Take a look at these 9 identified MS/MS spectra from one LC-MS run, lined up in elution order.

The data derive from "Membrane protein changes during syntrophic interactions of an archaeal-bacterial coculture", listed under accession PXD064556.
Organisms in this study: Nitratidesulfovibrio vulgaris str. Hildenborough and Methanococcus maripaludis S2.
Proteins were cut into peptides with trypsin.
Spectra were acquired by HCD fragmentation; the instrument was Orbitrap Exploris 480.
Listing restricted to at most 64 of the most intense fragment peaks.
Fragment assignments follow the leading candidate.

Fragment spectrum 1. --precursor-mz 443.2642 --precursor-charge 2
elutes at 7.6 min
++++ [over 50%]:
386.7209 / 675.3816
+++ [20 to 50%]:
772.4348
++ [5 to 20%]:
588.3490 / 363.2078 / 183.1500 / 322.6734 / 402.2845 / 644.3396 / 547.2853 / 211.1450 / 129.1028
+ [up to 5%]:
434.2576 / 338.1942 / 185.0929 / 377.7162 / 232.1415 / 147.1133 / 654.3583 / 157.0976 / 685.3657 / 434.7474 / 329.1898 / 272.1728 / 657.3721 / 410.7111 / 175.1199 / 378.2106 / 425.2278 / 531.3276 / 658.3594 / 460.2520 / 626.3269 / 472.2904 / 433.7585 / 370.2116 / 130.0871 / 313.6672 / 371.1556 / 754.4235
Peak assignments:
y1 +K: 147.11
y3 +VR: 402.28
y4 +E: 531.33
y5 +G: 588.35
y6 +S: 675.38
y6²⁺: 338.19
y7 +P: 772.43
y7²⁺: 386.72
b2 +LP: 211.15
b7²⁺: 370.21
y1-H2O: 129.10
y1-NH3: 130.09
y6-H2O: 657.37
y6-NH3: 658.36
y6-H2O²⁺: 329.19
y7-H2O: 754.42
y7-H2O²⁺: 377.72
y7-NH3²⁺: 378.21
a2: 183.15
parent-H2O²⁺: 434.26
parent-NH3²⁺: 434.75
internal-PS-CO: 157.10
internal-PS: 185.09
internal-PSGE: 371.16
internal-PSGEVR: 626.33
Best hit: LPSGEVRK
P(correct): 0.99
Next best: none found
Formula: C38H68N12O12
Calculated mass: 884.5080 Da
Precursor error: +6.6 ppm
Measured neutral mass: 884.514 Da

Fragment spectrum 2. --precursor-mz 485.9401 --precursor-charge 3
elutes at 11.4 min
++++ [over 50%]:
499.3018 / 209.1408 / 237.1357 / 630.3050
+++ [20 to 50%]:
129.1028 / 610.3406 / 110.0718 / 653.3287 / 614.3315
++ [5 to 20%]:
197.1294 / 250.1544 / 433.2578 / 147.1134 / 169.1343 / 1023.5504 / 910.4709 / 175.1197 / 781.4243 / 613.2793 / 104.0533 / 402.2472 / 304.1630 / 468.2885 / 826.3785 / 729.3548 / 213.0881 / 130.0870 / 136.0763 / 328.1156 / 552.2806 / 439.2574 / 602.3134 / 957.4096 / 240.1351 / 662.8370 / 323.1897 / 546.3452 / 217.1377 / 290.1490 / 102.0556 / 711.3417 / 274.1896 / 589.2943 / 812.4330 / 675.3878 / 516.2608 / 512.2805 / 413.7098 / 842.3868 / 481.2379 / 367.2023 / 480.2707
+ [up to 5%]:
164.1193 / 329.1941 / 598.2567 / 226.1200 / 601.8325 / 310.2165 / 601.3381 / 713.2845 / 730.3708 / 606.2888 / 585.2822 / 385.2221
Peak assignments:
y1 +K: 147.11
y3 +GY: 367.20
y4 +N: 481.24
y5 +A: 552.28
y6 +T: 653.33
y7 +K: 781.42
y8 +E: 910.47
y9 +I: 1023.55
y9²⁺: 512.28
y11²⁺ +PV: 610.34
b2 +HV: 237.14
b4 +PV: 433.26
b5 +I: 546.35
b6 +E: 675.39
b7²⁺ +K: 402.25
y1-H2O: 129.10
y1-NH3: 130.09
y11-H2O²⁺: 601.34
y11-NH3²⁺: 601.83
b6-H2O²⁺: 329.19
a2: 209.14
internal-VP-CO: 169.13
internal-VP: 197.13
internal-PVI: 310.22
internal-PVIE: 439.26
imm. E: 102.06
imm. H: 110.07
imm. Y: 136.08
Best hit: HVPVIEKTANGYK
P(correct): 0.99
Next best: none found
Formula: C66H106N18O19
Calculated mass: 1454.7882 Da
Precursor error: +7.1 ppm
Measured neutral mass: 1454.798 Da
Probably mixed in: MLRDNPDDPQVR/3 at m/z 485.91, with y1 175.12, y2 274.19, y4 499.30, b4 516.26, y5 614.33, b5 630.31, y6 729.35, b7 842.39, b8 957.41

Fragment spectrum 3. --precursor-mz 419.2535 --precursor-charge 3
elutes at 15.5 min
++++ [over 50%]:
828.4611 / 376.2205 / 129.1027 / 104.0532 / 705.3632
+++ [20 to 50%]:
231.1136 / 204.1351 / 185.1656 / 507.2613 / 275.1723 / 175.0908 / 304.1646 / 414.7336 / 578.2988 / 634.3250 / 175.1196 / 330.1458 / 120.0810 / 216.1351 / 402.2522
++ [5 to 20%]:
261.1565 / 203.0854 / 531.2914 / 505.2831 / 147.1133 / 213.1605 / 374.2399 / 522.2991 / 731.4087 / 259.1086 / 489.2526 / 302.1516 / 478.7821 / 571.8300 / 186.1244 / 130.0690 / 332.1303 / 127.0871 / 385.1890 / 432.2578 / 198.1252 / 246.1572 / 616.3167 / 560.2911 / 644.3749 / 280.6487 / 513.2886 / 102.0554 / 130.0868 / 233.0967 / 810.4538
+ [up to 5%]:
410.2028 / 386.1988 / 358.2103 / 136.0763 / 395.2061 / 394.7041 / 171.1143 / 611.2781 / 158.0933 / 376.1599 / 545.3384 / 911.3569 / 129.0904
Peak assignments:
y1 +R: 175.12
y2 +A: 246.16
y4 +GV: 402.25
y5 +E: 531.29
y6 +L: 644.37
y7 +S: 731.41
y8 +P: 828.46
y8²⁺: 414.73
y9²⁺ +K: 478.78
y10²⁺ +S: 522.30
y11²⁺ +V: 571.83
b2 +LV: 213.16
y1-NH3: 158.09
y8-H2O: 810.45
y10-H2O²⁺: 513.29
a2: 185.17
imm. E: 102.06
Best hit: LVSKPSLEGVAR
P(correct): 0.99
Next best: none found
Formula: C55H98N16O17
Calculated mass: 1254.7296 Da
Precursor error: +7.2 ppm
Measured neutral mass: 1254.739 Da
Probably mixed in: MAEMLGGK/2 at m/z 418.71, with y1 147.11, b2 203.09, y2 204.14, y3 261.16, b3 332.13, y4 374.24, y5 505.28, y6 634.33, y7 705.36

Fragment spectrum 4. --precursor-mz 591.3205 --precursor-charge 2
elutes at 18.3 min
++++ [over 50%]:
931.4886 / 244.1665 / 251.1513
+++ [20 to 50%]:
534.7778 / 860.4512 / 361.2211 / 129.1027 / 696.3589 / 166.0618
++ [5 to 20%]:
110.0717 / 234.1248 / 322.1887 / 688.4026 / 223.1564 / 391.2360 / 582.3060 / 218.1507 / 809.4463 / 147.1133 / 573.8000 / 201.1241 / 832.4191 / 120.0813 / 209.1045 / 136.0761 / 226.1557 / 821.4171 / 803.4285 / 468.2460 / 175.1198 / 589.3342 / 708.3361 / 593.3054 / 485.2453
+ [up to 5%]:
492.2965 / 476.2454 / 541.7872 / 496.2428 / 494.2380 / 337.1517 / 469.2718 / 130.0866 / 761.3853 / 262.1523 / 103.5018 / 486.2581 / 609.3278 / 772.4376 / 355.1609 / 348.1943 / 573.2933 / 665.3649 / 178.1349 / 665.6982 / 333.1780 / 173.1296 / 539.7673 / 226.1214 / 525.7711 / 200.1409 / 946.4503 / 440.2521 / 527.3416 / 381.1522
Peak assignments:
y3 +SRV: 361.22
y4 +D: 476.25
y5 +I: 589.33
y6 +V: 688.40
y7 +D: 803.43
y8 +G: 860.45
y9 +A: 931.49
y10²⁺ +H: 534.78
b2 +LH: 251.15
b3 +A: 322.19
b5 +GD: 494.24
b6 +V: 593.31
b8 +ID: 821.42
y10-H2O²⁺: 525.77
a2: 223.16
internal-HA: 209.10
internal-HAGD: 381.15
imm. H: 110.07
Best hit: LHAGDVIDSRV
P(correct): 0.99
Next best: none found
Formula: C50H84N16O17
Calculated mass: 1180.6200 Da
Precursor error: +5.4 ppm
Measured neutral mass: 1180.626 Da

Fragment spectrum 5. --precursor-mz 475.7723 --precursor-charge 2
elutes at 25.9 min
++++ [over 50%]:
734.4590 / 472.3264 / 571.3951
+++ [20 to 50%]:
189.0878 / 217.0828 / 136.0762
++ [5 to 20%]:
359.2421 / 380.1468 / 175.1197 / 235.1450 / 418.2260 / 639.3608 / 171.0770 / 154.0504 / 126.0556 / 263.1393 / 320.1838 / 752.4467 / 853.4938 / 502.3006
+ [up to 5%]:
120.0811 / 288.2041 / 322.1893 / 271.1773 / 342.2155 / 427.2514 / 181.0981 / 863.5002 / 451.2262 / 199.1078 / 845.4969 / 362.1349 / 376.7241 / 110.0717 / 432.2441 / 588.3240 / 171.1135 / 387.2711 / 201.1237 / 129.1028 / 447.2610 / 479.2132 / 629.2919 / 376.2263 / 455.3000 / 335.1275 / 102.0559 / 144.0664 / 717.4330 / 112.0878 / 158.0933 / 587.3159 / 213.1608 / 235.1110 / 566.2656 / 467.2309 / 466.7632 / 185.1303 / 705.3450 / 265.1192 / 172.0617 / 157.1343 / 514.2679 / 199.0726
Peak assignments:
y1 +R: 175.12
y2 +I: 288.20
y3 +A: 359.24
y4 +L: 472.33
y5 +V: 571.40
y6 +Y: 734.46
y7 +E: 863.50
b2 +SE: 217.08
b3 +Y: 380.15
b4 +V: 479.21
y1-NH3: 158.09
y2-NH3: 271.18
y3-NH3: 342.22
y4-NH3: 455.30
y6-NH3: 717.43
y7-H2O: 845.50
b2-H2O: 199.07
b3-H2O: 362.13
a2: 189.09
parent-H2O²⁺: 466.76
internal-LA-CO: 157.13
internal-LA: 185.13
internal-VL: 213.16
internal-YV-CO: 235.15
internal-YV: 263.14
internal-YVL: 376.23
internal-YVLA: 447.26
imm. E: 102.06
imm. R-NH3: 112.09
imm. Y: 136.08
Best hit: SEYVLAIR
P(correct): 0.99
Next best: none found
Formula: C43H71N11O13
Calculated mass: 949.5233 Da
Precursor error: +7.1 ppm
Measured neutral mass: 949.530 Da

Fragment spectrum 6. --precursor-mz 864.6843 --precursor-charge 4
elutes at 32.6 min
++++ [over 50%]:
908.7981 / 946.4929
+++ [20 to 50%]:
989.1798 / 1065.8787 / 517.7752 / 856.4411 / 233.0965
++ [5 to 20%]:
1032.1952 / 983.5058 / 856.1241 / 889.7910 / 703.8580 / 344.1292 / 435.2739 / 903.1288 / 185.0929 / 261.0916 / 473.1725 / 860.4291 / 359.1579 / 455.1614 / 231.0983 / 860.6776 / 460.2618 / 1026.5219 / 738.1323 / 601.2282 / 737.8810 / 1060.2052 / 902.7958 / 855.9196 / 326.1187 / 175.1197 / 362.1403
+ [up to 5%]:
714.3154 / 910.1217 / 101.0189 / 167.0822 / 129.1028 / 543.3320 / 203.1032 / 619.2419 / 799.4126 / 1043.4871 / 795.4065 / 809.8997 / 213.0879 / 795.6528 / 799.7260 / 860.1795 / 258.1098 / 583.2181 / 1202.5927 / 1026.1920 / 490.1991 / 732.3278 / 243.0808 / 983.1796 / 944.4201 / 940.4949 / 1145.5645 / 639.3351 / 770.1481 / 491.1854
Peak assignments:
y1 +R: 175.12
y3 +LF: 435.27
y7²⁺: 460.26
y8²⁺ +D: 517.78
y10²⁺ +KD: 639.34
y11²⁺ +E: 703.86
y13²⁺ +PD: 809.90
y19³⁺: 799.41
y22³⁺ +TGL: 889.79
y23³⁺ +G: 908.80
y24³⁺ +L: 946.49
y25³⁺ +Q: 989.18
y26³⁺ +E: 1032.20
y27³⁺ +T: 1065.88
b2 +EM: 261.09
b3 +T: 362.14
b4 +E: 491.19
b5 +Q: 619.24
b6 +L: 732.33
b2-H2O: 243.08
b3-H2O: 344.13
b4-H2O: 473.17
b5-H2O: 601.23
b6-H2O: 714.32
b20-NH3²⁺: 1145.56
b21-H2O²⁺: 1202.59
a2: 233.10
parent-H2O⁴⁺: 860.18
parent-NH3⁴⁺: 860.43
internal-PD-CO: 185.09
internal-TE-CO: 203.10
internal-PD: 213.09
internal-TE: 231.10
internal-EQ: 258.11
internal-TEQ: 359.16
internal-MTEQ: 490.20
parent-NH3⁴⁺ iso1: 860.68
Best hit: EMTEQLGTGLLELERHPDEKDDRVNDLFR
P(correct): 0.99
Next best: none found
Formula: C146H235N43O52S
Calculated mass: 3454.6787 Da
Precursor error: +8.5 ppm
Measured neutral mass: 3454.708 Da

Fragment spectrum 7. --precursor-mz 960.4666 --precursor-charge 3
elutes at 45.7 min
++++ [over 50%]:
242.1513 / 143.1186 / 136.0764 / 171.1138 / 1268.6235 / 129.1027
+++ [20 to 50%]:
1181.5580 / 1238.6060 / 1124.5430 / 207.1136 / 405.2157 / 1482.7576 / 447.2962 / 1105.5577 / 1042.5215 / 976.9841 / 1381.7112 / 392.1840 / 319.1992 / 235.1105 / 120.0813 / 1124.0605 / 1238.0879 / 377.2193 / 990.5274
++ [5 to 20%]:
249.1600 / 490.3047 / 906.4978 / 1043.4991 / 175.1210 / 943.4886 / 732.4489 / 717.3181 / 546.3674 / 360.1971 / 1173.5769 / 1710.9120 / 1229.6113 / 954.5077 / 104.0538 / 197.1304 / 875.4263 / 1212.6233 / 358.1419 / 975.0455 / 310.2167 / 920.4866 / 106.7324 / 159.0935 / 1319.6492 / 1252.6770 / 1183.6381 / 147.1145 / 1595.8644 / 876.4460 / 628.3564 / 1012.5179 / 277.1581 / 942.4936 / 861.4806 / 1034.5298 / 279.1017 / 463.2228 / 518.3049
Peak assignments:
y1 +K: 147.11
y3 +TA: 319.20
y4 +K: 447.30
y5 +V: 546.37
y6 +W: 732.45
y7 +E: 861.48
y8 +E: 990.53
y9 +D: 1105.56
y10 +Y: 1268.62
y11 +L: 1381.71
y12 +T: 1482.76
y16²⁺: 976.98
y17²⁺ +M: 1042.52
y19²⁺ +DY: 1181.56
y20²⁺ +L: 1238.09
b2 +GI: 171.11
b3 +A: 242.15
b4 +Y: 405.22
b5 +L: 518.30
y1-H2O: 129.10
a2: 143.12
a4: 377.22
a5: 490.30
internal-AY-CO: 207.11
internal-AY: 235.11
internal-YL-CO: 249.16
internal-YL: 277.16
internal-DY: 279.10
internal-YLD: 392.18
internal-AYLD: 463.22
imm. M: 104.05
imm. Y: 136.08
imm. W: 159.09
Best hit: GIAYLDYMNQDLTLYDEEWVKTAK
P(correct): 0.99
Next best: none found
Formula: C131H195N29O42S
Calculated mass: 2878.3735 Da
Precursor error: +1.5 ppm
Measured neutral mass: 2878.378 Da

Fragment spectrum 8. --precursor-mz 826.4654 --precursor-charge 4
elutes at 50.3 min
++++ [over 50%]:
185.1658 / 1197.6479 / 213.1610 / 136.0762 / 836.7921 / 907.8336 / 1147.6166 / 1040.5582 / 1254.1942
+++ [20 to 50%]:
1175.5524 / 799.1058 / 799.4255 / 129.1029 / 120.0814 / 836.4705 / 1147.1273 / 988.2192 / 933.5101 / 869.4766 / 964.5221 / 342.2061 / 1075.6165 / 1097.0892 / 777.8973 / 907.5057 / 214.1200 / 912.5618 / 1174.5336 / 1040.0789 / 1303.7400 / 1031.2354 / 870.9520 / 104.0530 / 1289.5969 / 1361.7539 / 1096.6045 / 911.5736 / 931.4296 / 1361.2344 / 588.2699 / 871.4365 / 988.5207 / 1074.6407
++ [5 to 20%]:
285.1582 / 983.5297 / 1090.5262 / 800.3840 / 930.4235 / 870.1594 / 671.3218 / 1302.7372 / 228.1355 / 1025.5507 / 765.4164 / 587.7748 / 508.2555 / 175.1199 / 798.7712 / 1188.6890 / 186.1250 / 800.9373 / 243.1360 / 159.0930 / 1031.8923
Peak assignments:
y1 +R: 175.12
y15²⁺: 800.94
y16²⁺ +H: 869.48
y17²⁺ +Q: 933.51
y19²⁺ +NV: 1040.08
y20²⁺ +L: 1096.60
y21²⁺ +T: 1147.13
y22²⁺ +T: 1197.65
y22³⁺: 798.77
y23²⁺ +I: 1254.19
y23³⁺: 836.47
y24²⁺ +V: 1303.74
y25³⁺ +N: 907.51
b2 +VL: 213.16
b3 +E: 342.21
y8-NH3: 799.43
b18-NH3²⁺: 964.52
a2: 185.17
internal-VAG: 228.14
internal-GIN: 285.16
internal-QHLE: 508.26
y25³⁺ iso1: 907.83
Best hit: VLEAGINVITTLNVQHLESVAERVESVAGVR
P(correct): 0.90
Next best: none found
Formula: C143H244N42O47
Calculated mass: 3301.7994 Da
Precursor error: +10.0 ppm
Measured neutral mass: 3301.832 Da

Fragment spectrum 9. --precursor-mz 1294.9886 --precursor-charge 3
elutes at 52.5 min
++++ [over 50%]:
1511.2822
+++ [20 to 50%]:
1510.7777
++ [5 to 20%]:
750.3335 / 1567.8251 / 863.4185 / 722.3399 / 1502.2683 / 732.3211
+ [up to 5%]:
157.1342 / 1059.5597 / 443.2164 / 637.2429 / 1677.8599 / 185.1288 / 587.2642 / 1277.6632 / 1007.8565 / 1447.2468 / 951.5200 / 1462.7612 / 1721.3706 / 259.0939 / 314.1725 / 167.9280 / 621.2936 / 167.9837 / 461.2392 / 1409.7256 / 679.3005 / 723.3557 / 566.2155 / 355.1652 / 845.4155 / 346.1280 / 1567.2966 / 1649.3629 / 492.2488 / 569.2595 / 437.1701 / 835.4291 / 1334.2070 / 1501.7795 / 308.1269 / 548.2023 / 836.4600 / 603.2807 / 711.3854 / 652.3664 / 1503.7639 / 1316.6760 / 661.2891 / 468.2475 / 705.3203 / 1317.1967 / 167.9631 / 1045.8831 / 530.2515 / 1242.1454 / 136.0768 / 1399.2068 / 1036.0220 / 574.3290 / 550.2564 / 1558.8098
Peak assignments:
y5: 461.24
y6 +L: 574.33
y7 +H: 711.39
y10 +GKY: 1059.56
y29²⁺: 1510.78
y30²⁺ +I: 1567.30
b2 +AI: 185.13
b3 +E: 314.17
b4 +E: 443.22
b5 +S: 530.25
b6 +G: 587.26
b7 +Y: 750.33
b8 +I: 863.42
y29-H2O²⁺: 1501.78
y29-NH3²⁺: 1502.27
y30-NH3²⁺: 1558.81
b6-H2O: 569.26
b7-H2O: 732.32
b8-H2O: 845.42
b16-H2O: 1567.83
a2: 157.13
a7: 722.34
a8: 835.43
internal-SGY: 308.13
internal-EES: 346.13
internal-PGAE: 355.17
internal-ESGY: 437.17
internal-PGAEI: 468.25
imm. Y: 136.08
y29²⁺ iso1: 1511.28
Best hit: AIEESGYIPGAEIALAIDAAASEFYRDGKYHLAGEGK
P(correct): 0.90
Next best: none found
Formula: C174H264N44O57
Calculated mass: 3881.9112 Da
Precursor error: +8.4 ppm
Measured neutral mass: 3881.944 Da